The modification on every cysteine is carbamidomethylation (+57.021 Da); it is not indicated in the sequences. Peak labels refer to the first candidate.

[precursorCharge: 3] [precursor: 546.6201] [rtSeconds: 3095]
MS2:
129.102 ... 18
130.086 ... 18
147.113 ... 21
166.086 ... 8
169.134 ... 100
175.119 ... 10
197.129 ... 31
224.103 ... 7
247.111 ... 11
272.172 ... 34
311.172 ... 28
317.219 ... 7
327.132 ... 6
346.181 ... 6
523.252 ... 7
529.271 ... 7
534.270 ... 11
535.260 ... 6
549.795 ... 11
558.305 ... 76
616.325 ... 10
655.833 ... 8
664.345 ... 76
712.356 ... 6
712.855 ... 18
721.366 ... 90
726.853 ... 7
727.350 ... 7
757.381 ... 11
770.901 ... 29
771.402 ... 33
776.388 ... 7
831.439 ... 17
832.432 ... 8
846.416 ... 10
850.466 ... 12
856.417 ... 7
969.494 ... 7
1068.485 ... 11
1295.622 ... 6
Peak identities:
129.102  y1-H2O
130.086  y1-NH3
147.113  y1
169.134  a2
197.129  b2
311.172  b3
317.219  y3
327.132  internal NPD
523.252  b5
534.270  y5
549.795  y10-NH3++
558.305  y10++
655.833  y12-NH3++
664.345  y12++
712.356  y13-H2O++
712.855  y13-NH3++
721.366  y13++
770.901  y14++
771.402  y14++ iso1
831.439  y8
Candidates, best first:
- PVNPDQRPSIGCGIK	99%
Precursor error: +1.8 ppm | Share of listed intensity explained: 76% | Observed mass: 1636.838 Da | Stretches of unproven order: P4-D5, Q6-R7, P8-I10, G11-C12, G13-I14

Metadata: Organism: Mycobacterium tuberculosis H37Rv. The digest was prepared with trypsin. Acquisition was done on Orbitrap Eclipse.